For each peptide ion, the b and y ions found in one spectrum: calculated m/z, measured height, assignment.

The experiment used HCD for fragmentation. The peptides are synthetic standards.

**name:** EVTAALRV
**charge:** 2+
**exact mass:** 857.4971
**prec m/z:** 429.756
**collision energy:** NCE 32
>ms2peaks
(118.0863 3) <y1>
(229.1183 9) <b2>
(265.1765 1) <y5^2+>
(274.1874 7) <y2>
(315.7003 1) <y6^2+>
(330.1660 1) <b3>
(387.2714 23) <y3>
(458.3085 70) <y4>
(529.3456 56) <y5>
(630.3933 100) <y6>
(729.4617 2) <y7>

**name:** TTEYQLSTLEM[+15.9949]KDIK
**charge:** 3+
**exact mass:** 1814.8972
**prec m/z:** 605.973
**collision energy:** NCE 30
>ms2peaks
(147.1128 22) <y1>
(203.1026 41) <b2>
(260.1969 7) <y2>
(332.1452 8) <b3>
(661.3552 55) <y11^2+>
(742.8869 86) <y12^2+>
(779.3968 10) <y6>
(807.4082 100) <y13^2+>
(835.4031 6) <b14^2+>
(857.9320 44) <y14^2+>

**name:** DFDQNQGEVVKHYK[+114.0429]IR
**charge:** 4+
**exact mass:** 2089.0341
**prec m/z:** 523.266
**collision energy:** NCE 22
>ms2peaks
(263.1026 15) <b2>
(378.1296 4) <b3>
(386.2365 1) <y8^3+>
(448.2578 4) <y10^3+>
(479.7827 2) <y6^2+>
(490.9440 2) <y11^3+>
(506.1881 2) <b4>
(528.9584 10) <y12^3+>
(571.6445 12) <y13^3+>
(578.8511 12) <y8^2+>
(609.9869 100) <y14^3+>
(620.2311 2) <b5>
(643.3724 6) <y9^2+>
(659.0096 3) <y15^3+>
(671.8831 28) <y10^2+>
(735.9124 3) <y11^2+>
(748.2897 1) <b6>
(792.9339 13) <y12^2+>

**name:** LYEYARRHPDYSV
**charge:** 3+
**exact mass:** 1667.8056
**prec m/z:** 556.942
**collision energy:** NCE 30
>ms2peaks
(118.0863 10) <y1>
(205.1183 8) <y2>
(277.1547 7) <b2>
(545.2831 4) <b8^2+>
(550.7834 1) <y9^2+>
(580.2613 2) <y5>
(632.3151 16) <y10^2+>
(651.3229 37) <b10^2+>
(696.8364 86) <y11^2+>
(732.8546 14) <b11^2+>
(776.3706 28) <b12^2+>
(778.3680 100) <y12^2+>

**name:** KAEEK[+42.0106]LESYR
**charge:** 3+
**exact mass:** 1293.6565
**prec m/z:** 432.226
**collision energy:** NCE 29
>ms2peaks
(175.1190 20) <y1>
(200.1394 3) <b2>
(314.6687 13) <b5^2+>
(329.1819 7) <b3>
(338.1823 11) <y2>
(425.2143 67) <y3>
(458.2245 10) <b4>
(554.2569 100) <y4>
(628.3301 58) <b5>
(667.3409 34) <y5>
(741.4141 12) <b6>

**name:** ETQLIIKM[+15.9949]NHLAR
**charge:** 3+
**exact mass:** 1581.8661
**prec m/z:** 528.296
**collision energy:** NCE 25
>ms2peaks
(175.1190 17) <y1>
(359.1561 17) <b3>
(443.2398 33) <y7^2+>
(472.2402 17) <b4>
(499.7818 100) <y8^2+>
(556.3239 83) <y9^2+>
(612.8659 67) <y10^2+>
(676.8952 58) <y11^2+>